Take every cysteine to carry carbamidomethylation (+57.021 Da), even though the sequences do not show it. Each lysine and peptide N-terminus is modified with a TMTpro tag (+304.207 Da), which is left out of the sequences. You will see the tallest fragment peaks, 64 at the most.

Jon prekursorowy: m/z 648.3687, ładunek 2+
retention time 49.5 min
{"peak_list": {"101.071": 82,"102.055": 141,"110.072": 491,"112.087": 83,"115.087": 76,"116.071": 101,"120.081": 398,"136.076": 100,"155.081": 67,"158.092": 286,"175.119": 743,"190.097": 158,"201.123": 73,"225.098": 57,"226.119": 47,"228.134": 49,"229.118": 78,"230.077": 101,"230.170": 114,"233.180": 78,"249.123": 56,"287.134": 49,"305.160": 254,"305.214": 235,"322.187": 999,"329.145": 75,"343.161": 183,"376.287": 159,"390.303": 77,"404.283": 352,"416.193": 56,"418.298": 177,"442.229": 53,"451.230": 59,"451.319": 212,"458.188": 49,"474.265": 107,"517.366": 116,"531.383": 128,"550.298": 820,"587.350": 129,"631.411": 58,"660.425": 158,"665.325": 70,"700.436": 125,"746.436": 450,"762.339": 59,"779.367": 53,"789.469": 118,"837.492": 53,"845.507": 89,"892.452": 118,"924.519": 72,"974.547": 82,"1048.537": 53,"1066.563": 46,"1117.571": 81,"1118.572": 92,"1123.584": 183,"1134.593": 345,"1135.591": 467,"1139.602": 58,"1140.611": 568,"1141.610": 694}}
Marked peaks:
  175.119 y1
  322.187 y2
  451.230 y3
  550.298 y4
  665.325 y5
  779.367 y6
  892.452 y7
  404.283 b1
  517.366 b2
  631.411 b3
  746.436 b4
  845.507 b5
  974.547 b6
  158.092 y1-NH3
  305.160 y2-NH3
  762.339 y6-NH3
  376.287 a1
  201.123 internal-VE-CO
  228.134 internal-LN
  229.118 internal-VE
  230.077 internal-ND
  329.145 internal-NDV
  343.161 internal-LND
  442.229 internal-LNDV
  458.188 internal-NDVE
  102.055 immonium E
  112.087 immonium R-NH3
  120.081 immonium F
  305.214 cleaved tag
Best hit: VLNDVEFR
Certainty: almost certain
Chemical formula: C52[13C]7H95N13[15N]2O17
Precursor error: +1.7 ppm
Share of listed intensity explained: 53%
Backbone bonds with an ion: 7 of 7
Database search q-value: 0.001
Protein: Transcription initiation factor IIA subunit 2 (GTF2A2, P52657)
Residues: 75-82
Taxon: Homo sapiens
Precursor neutral mass: 1294.723 Da

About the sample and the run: Sampled organism(s): Homo sapiens. Sample conditions: strain: HEK293; material: cells; fraction: 8. Digestion protease: trypsin. Instrument and fragmentation method: Q Exactive, HCD.